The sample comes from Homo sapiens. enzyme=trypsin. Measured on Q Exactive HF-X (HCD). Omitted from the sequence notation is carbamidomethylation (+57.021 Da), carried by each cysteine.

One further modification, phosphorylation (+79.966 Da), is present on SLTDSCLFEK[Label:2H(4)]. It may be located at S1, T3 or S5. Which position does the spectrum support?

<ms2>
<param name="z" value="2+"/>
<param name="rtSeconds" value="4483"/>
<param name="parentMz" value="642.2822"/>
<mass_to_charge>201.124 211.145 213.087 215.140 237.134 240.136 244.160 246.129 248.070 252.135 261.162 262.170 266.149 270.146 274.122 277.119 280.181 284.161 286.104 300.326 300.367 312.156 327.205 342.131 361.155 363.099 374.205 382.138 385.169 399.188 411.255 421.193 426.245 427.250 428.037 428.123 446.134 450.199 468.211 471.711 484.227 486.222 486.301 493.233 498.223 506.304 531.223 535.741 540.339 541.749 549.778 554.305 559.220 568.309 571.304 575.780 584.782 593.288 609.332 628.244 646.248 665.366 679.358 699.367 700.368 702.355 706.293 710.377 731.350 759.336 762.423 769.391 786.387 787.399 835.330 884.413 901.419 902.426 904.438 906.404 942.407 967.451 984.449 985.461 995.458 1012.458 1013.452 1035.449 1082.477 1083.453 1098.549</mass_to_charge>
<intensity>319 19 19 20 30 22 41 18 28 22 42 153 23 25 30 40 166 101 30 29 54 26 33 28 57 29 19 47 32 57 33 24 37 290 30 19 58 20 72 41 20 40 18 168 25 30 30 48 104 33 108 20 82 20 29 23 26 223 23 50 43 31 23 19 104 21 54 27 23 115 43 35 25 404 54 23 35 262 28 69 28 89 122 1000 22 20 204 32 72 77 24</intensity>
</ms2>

The evidence from b2 at 201.124 and y8 at 1083.453 fits T3 and not S1. The site that agrees with b3 at 382.138, y6 at 787.399 and y7 at 902.426 is T3 and not S5. T3 bears the modification, and the peptide is SLT[Phospho]DSCLFEK[Label:2H(4)].

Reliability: 0.99
What each peak is: 201.124 b2, 246.129 int. CL-CO, 248.070 int. SC, 261.162 int. LF, 262.170 y2-H2O, 274.122 int. CL, 277.119 int. FE, 280.181 y2, 284.161 b3-H3PO4, 361.155 int. SCL, 363.099 int. DSC, 382.138 b3, 399.188 b4-H3PO4, 421.193 int. CLF, 427.250 y3, 486.222 b5-H3PO4, 493.233 y8-H3PO4++, 540.339 y4, 549.778 y9-H3PO4++, 593.288 precursor-H3PO4++, 646.248 b6-H3PO4, 700.368 y5, 759.336 b7-H3PO4, 769.391 y6-H2O, 787.399 y6, 884.413 y7-H2O, 902.426 y7, 906.404 b8-H3PO4, 985.461 y8-H3PO4, 1035.449 b9-H3PO4, 1083.453 y8, 1098.549 y9-H3PO4